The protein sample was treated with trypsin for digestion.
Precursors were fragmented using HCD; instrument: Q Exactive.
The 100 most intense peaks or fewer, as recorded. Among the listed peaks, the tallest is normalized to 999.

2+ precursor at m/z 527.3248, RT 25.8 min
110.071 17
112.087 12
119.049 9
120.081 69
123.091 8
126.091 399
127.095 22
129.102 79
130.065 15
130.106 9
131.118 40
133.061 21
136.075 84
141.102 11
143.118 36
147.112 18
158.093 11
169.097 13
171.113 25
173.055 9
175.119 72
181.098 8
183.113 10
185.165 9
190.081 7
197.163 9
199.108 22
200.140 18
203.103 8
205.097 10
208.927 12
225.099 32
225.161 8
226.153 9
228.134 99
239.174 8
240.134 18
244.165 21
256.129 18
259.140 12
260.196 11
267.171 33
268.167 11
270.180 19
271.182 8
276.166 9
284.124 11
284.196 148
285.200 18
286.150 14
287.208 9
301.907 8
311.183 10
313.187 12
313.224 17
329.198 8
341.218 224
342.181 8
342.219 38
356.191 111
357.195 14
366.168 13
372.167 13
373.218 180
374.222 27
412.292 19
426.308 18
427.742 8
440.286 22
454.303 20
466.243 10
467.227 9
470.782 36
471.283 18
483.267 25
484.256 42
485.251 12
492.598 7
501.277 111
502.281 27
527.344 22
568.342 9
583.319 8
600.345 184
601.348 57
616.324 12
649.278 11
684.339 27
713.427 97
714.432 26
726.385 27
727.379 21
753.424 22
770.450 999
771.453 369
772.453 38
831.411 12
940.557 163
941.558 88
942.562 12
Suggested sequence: IK(+42.01)GLVQPTR
Est. probability: 90%
Chemical formula: C47H84N14O13
Bond coverage: 8 of 8
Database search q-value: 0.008
Protein: Glutathione S-transferase class-mu 26 kDa isozyme (P08515)
Residues: 10-18
Protein's organism: Schistosoma japonicum
Precursor neutral mass: 1052.635 Da
Order not shown by the fragments: none
What each peak is:
  112.087 immonium R-NH3
  126.091 immonium K(ac)-NH3
  127.095 immonium K(ac)-NH3 13C
  143.118 immonium K(ac)
  158.093 y1-NH3
  171.113 GL internal
  175.119 y1
  181.098 PT-H2O internal
  199.108 PT internal
  200.140 K(+42.01)G-CO internal
  228.134 K(+42.01)G internal
  259.140 y2-NH3
  267.171 b2-NH3
  270.180 GLV internal
  271.182 GLV internal 13C
  276.166 y2
  284.196 b2
  285.200 b2 13C
  313.224 a3
  341.218 b3
  342.219 b3 13C
  356.191 y3-NH3
  357.195 y3-NH3 13C
  373.218 y3
  374.222 y3 13C
  426.308 a4
  440.286 K(+42.01)GLV internal
  454.303 b4
  470.782 y8²⁺
  471.283 y8²⁺ 13C
  483.267 y4-H2O
  501.277 y4
  502.281 y4 13C
  583.319 y5-NH3
  600.345 y5
  601.348 y5 13C
  713.427 y6
  714.432 y6 13C
  753.424 y7-NH3
  770.450 y7
  771.453 y7 13C
  772.453 y7 13C2
  940.557 y8
  941.558 y8 13C
  942.562 y8 13C2